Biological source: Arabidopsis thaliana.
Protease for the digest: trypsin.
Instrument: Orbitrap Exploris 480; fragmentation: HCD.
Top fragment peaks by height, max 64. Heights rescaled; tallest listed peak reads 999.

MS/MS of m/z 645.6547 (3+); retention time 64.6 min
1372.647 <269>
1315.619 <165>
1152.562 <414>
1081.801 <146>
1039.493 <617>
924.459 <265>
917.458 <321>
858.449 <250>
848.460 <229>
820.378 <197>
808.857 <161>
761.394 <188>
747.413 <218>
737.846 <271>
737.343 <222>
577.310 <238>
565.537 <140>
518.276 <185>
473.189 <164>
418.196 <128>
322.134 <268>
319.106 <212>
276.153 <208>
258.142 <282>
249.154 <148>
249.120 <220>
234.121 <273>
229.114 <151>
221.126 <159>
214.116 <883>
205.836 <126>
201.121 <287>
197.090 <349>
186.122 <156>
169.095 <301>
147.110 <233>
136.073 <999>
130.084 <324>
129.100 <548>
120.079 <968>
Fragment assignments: 147.110 = y(1); 276.153 = y(2); 518.276 = y(4); 761.394 = y(6); 924.459 = y(7); 1039.493 = y(8); 1152.562 = y(9); 1315.619 = y(10); 1372.647 = y(11); 737.343 = y(12) 2+; 214.116 = b(2); 129.100 = y(1)-H2O; 130.084 = y(1)-NH3; 258.142 = y(2)-H2O; 197.090 = b(2)-NH3; 186.122 = a(2); 201.121 = internal-ID-CO; 221.126 = internal-FT-CO; 229.114 = internal-ID; 249.120 = internal-FT; 322.134 = internal-TGY; 120.079 = imm F; 136.073 = imm Y; 737.846 = y(12) 2+ 13C
Interpretation: VNFTTGYIDYDKLEEK
How sure: good, 90%
Mods: none
Theoretical neutral mass: 1933.9309 Da
Precursor mass error: +5.9 ppm
Cleavages seen: 11 of 15
Observed mass: 1933.942 Da